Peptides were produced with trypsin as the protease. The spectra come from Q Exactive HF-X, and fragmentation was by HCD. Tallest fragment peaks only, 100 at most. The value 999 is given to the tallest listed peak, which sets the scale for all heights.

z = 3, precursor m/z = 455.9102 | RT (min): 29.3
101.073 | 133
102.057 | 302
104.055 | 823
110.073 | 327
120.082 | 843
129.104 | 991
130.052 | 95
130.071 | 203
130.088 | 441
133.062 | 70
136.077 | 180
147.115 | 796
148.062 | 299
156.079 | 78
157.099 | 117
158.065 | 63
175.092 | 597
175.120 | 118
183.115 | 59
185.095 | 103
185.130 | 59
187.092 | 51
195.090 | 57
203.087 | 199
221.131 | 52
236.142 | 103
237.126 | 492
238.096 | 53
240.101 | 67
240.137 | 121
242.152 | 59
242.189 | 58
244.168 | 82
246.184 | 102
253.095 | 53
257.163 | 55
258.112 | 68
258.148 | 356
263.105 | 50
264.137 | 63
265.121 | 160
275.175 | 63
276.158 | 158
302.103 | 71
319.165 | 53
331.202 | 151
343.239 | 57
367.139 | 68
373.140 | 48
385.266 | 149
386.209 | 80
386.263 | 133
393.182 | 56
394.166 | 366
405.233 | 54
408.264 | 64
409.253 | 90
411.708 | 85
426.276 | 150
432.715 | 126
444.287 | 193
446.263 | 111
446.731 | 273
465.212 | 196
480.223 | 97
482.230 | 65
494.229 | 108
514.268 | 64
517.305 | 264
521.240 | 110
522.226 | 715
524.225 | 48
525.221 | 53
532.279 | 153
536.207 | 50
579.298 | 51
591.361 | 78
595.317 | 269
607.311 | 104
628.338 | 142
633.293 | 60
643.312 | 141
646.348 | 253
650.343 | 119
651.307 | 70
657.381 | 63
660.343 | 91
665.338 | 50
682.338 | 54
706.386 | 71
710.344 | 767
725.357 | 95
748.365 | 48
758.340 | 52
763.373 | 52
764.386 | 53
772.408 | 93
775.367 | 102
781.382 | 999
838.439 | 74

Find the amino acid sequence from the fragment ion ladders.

Precursor m/z = 455.9102, charge = 3+, neutral mass = 1364.709 Da.

y series | from C-terminus | start H2O + H+ (19.018):
y1 147.115: +128.097 = K
y2 275.175: +128.060 = Q
y4 532.279: +257.104 = a mass that would fit A + W, or E + Q
y5 660.343: +128.064 = Q
y6 775.367: +115.024 = D
From the last y ion up to MH+: 590.35 = a stretch of undetermined residues

Here is the b series, read from the N-terminus and starting from a proton (1.007):
b2 242.189: +241.182 = a mass that would fit K + L/I
b3 343.239: +101.050 = T
b4 444.287: +101.048 = T
b5 591.361: +147.074 = F
b6 706.386: +115.025 = D

Reading, N- to C-terminus: <gap 241.182>TTFDQ<gap 257.104>QK (unresolved stretches are given as masses).

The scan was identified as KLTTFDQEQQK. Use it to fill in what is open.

241.182 = KL (calculated 241.179)
257.104 = EQ (calculated 257.101)
Peptide mass: 1364.694 Da (calculated).

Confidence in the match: very high, 99%
Marked peaks:
m/z 101.073: immonium Q
m/z 102.057: immonium E
m/z 120.082: immonium F
m/z 129.104: y1-H2O
m/z 130.088: y1-NH3
m/z 147.115: y1
m/z 242.189: b2
m/z 257.163: y2-H2O
m/z 258.148: y2-NH3
m/z 275.175: y2
m/z 343.239: b3
m/z 373.140: int(DQE)
m/z 386.209: y3-NH3
m/z 426.276: b4-H2O
m/z 444.287: b4
m/z 514.268: y4-H2O
m/z 532.279: y4
m/z 591.361: b5
m/z 643.312: y5-NH3
m/z 660.343: y5
m/z 706.386: b6
m/z 758.340: y6-NH3
m/z 775.367: y6
Probably mixed in: MADGEYVK (2+), giving b2 203.087, y2 246.184, y3 409.253, y5 595.317, y6 710.344, y7 781.382